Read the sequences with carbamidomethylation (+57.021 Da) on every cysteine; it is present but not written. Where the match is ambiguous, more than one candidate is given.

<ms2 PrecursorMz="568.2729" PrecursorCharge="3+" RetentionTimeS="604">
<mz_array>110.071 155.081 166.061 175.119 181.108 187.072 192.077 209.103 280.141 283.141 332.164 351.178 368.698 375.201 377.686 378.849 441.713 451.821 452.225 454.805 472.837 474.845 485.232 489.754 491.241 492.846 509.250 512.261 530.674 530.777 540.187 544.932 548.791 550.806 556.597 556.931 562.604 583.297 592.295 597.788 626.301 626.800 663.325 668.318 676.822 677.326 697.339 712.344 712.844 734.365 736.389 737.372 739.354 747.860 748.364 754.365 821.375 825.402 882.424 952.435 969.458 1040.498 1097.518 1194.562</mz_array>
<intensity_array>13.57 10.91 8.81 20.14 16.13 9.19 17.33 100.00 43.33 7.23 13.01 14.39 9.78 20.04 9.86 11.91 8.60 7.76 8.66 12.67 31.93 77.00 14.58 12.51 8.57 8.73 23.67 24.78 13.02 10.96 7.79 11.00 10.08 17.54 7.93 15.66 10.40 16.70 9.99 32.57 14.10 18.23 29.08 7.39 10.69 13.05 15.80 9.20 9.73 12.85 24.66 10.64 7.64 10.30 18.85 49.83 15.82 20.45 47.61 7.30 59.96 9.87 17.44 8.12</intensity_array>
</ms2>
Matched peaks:
- y1 +R, 175.119
- y3 +AE, 375.201
- y4 +H, 512.261
- y5 +A, 583.297
- y6 +N, 697.339
- y7 +G, 754.365
- y7²⁺, 377.686
- y8 +A, 825.402
- y9 +G, 882.424
- y9²⁺, 441.713
- y10 +S, 969.458
- y10²⁺, 485.232
- y11 +A, 1040.498
- y12 +G, 1097.518
- y13 +P, 1194.562
- y13²⁺, 597.788
- y14²⁺ +G, 626.301
- y15²⁺ +T, 676.822
- y16²⁺ +A, 712.344
- y17²⁺ +A, 747.860
- b2 +AH, 209.103
- b3 +A, 280.141
- b4 +A, 351.178
- b5 +T, 452.225
- b6 +G, 509.250
- b8 +PG, 663.325
- b8²⁺, 332.164
- b9 +A, 734.365
- y10-NH3, 952.435
- y15-NH3²⁺, 668.318
- y17-NH3²⁺, 739.354
- b6-H2O, 491.241
- a2, 181.108
- p-NH3³⁺, 562.604
- int(GP), 155.081
- int(GPGA), 283.141
- immonium H, 110.071
- y14²⁺ 13C, 626.800
- y15²⁺ 13C, 677.326
- y16²⁺ 13C, 712.844
Peptide call: AHAATGPGASGAGNAHAER
Match probability: 99%
Chemical formula: C68H107N27O25
Calculated monoisotopic mass: 1701.7931 Da
Intensity explained: 68%
Backbone bonds with an ion: 16 of 18
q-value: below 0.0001
Source protein: Corepressor complex CRC230 (CRC230, S8EVD3)
Protein positions: 519-537
Species: Toxoplasma gondii
Neutral mass: 1701.797 Da
Order not fixed by the main ion series: A1-H2, A17-E18

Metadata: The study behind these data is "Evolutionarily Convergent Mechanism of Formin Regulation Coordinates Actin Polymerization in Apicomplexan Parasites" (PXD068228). This sample is of Toxoplasma gondii ME49 origin. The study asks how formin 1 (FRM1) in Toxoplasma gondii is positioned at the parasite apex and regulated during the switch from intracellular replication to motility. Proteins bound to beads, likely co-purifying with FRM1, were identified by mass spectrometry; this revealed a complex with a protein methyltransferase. Enzyme used for proteolysis: trypsin. The data come from Orbitrap Eclipse.